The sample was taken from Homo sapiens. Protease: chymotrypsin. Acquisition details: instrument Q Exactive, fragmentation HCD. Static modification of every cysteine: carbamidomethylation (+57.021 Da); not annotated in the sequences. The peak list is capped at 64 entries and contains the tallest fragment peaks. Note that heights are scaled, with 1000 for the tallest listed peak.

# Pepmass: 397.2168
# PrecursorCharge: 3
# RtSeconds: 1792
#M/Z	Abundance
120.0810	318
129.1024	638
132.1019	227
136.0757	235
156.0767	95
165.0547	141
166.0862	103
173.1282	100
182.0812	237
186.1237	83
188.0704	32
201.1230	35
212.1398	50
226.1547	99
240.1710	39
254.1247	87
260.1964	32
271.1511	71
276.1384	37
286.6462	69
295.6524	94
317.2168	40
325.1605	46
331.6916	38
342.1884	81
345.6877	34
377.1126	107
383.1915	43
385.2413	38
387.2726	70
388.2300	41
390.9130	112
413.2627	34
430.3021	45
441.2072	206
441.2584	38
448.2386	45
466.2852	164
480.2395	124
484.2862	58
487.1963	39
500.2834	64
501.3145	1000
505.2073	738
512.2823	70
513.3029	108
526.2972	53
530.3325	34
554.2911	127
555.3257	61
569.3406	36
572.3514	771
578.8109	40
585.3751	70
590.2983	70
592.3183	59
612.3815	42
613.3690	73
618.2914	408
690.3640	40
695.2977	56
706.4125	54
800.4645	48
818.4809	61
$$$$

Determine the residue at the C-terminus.
Residue: leucine or isoleucine (L/I).

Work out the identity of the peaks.
132.1019 [y1 +L], 387.2726 [y3 +RV], 501.3145 [y4 +N], 572.3514 [y5 +A], 800.4645 [y7 +DI], 276.1384 [b2 +KM(+15.99)], 505.2073 [b5 +GGD], 618.2914 [b6 +I], 480.2395 [b9++ +ANR], 484.2862 [y4-NH3], 555.3257 [y5-NH3], 212.1398 [b2-CH4SO], 441.2072 [b5-CH4SO], 487.1963 [b5-H2O], 554.2911 [b6-CH4SO], 590.2983 [a6], 271.1511 [NR internal], 342.1884 [ANR internal], 377.1126 [M(+15.99)GGD internal], 441.2584 [ANRV internal]

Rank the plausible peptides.
  KM(+15.99)GGDIANRVL	99%

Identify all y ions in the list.
y1, y3, y4, y5 and y7.